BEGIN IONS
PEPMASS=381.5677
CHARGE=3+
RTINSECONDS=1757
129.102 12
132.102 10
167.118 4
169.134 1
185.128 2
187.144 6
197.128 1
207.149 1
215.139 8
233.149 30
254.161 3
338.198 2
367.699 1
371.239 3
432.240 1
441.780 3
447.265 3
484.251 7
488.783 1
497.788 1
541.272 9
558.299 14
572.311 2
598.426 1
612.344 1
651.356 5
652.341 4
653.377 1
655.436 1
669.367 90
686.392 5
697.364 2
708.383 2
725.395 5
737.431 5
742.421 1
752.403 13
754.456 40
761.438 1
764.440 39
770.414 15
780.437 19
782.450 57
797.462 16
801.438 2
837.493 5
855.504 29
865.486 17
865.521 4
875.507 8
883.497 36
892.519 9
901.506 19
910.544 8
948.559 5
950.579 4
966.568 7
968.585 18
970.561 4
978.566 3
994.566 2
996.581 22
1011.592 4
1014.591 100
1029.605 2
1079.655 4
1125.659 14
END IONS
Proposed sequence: KPRTEGKITL (prob. 0.99)
Molecular formula: C50H91N15O15; Calculated mass: 1141.6819 Da; Explained intensity: 44%; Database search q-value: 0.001; Protein match: Serine/threonine-protein phosphatase 2A regulatory subunit B'' subunit beta (PPP2R3B, Q9Y5P8); Location: 446-455; Species: Homo sapiens; Residues whose order the peaks leave open: P2-R3, T4-E5
Peak labels: [(132.102, "y1"), (215.139, "y2-H2O"), (233.149, "y2"), (254.161, "internal PR"), (447.265, "b8-NH3^2"), (484.251, "internal PRTE"), (497.788, "b9-NH3^2"), (541.272, "internal PRTEG"), (612.344, "b5"), (651.356, "b6-H2O"), (652.341, "b6-NH3"), (669.367, "b6"), (761.438, "y7"), (780.437, "b7-NH3"), (797.462, "b7"), (910.544, "b8"), (994.566, "b9-NH3"), (996.581, "y9-H2O"), (1011.592, "b9"), (1014.591, "y9")]

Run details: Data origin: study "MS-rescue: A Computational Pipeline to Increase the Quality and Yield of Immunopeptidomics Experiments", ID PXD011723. Species of origin: Homo sapiens. Immunopeptidomics of the Jurkat T-cell leukemia line, in which HLA class I peptides were isolated after cell lysis with different detergents at concentrations above or below their critical micelle concentration. The data serve to test a computational pipeline that refines peptide-spectrum assignment using the HLA allele binding specificities of the cell line. Detergent lysis, W6/32 anti-HLA class I immunoprecipitation, acid elution, reversed-phase prefractionation pooled into two fractions (odd/even), nano-UPLC-MS/MS on Orbitrap Fusion Lumos, unspecific cleavage, label-free. Digestion protocol: none (no protease). Spectrometer: Orbitrap Fusion Lumos.